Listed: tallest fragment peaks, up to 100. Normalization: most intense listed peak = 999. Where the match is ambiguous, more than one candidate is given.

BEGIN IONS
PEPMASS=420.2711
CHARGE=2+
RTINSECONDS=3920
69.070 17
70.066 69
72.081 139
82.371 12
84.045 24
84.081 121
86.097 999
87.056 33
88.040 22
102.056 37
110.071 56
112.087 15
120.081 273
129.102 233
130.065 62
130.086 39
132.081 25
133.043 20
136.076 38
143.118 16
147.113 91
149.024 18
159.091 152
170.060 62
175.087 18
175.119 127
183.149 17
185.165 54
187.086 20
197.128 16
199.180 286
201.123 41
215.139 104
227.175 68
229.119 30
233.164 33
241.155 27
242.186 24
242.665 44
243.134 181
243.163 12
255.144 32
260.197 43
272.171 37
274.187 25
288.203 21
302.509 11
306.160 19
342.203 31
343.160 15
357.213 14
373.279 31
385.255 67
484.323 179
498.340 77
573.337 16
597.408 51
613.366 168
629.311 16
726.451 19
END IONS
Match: LLDIIPR
Conf.: 99%
Monoisotopic mass: 838.5276 Da | Intensity explained: 46% | Cleavages seen: 6 of 6 | Species: Nasonia vitripennis | Observed mass: 838.528 Da
Peak annotations:
70.066,Imm-P
86.097,Imm-L/I
88.040,Imm-D
112.087,Imm-R-NH3
175.119,y1
199.180,a2
201.123,LD-CO internal
227.175,b2
229.119,LD internal
255.144,y2-NH3
272.171,y2
342.203,b3
385.255,y3
498.340,y4
613.366,y5
726.451,y6

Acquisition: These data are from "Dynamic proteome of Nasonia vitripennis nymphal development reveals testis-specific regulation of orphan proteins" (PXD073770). The sample under study is from Nasonia vitripennis. Digested with trypsin. Tandem mass spectra were obtained on Q Exactive HF.